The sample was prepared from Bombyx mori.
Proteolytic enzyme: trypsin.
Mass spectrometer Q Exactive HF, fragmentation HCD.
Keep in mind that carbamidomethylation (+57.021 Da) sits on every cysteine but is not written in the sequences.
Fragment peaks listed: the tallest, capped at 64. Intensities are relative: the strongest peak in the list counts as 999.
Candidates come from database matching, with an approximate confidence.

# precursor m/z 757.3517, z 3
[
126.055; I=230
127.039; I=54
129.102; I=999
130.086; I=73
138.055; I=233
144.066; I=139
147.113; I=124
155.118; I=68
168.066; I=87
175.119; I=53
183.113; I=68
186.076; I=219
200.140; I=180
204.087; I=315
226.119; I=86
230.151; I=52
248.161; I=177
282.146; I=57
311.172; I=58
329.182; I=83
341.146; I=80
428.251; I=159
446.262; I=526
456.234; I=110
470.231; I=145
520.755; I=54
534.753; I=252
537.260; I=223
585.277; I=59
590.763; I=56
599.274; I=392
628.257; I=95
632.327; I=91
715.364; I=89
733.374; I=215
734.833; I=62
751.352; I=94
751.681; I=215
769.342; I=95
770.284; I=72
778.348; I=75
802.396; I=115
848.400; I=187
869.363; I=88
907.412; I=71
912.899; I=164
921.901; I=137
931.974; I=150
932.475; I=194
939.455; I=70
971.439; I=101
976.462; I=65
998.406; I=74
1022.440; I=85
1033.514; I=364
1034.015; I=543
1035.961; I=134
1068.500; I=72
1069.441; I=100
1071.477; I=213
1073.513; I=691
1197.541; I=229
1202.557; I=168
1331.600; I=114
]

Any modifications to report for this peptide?
Modifications to report: none.

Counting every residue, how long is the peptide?
21 amino acid residues.

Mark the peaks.
y1-H2O	129.102
y1-NH3	130.086
y1	147.113
b2-NH3	183.113
b2	200.140
internal PQ	226.119
y2-H2O	230.151
y2	248.161
b3-H2O	311.172
b3	329.182
internal PQD	341.146
b4	428.251
y4	446.262
b9(2+)	470.231
b10(2+)	534.753
y10(2+)	537.260
b11-NH3(2+)	590.763
b11(2+)	599.274
internal PQDTGE	628.257
y6	632.327
b7	715.364
y7	733.374
y13(2+)	734.833
prec-H2O(3+)	751.352
prec-NH3(3+)	751.681
b14(2+)	769.342
y14(2+)	778.348
b8	802.396
y8	848.400
b17(2+)	912.899
y17(2+)	921.901
b9	939.455
y18(2+)	971.439
y9	976.462
y19(2+)	1035.961
b10	1068.500
y20(2+)	1071.477
y10	1073.513
b11	1197.541
y11	1202.557
y12	1331.600

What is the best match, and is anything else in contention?
* KAEVSAESHEEPQDTGEPTTK (confidence 0.99)

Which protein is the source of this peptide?
DNA-(apurinic or apyrimidinic site) endonuclease (101739740, A0A8R1WKP2), residues 303 to 323.

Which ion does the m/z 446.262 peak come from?
You are looking at y4 at m/z 446.262, which corresponds to the last 4 residues (PTTK), charge 1+.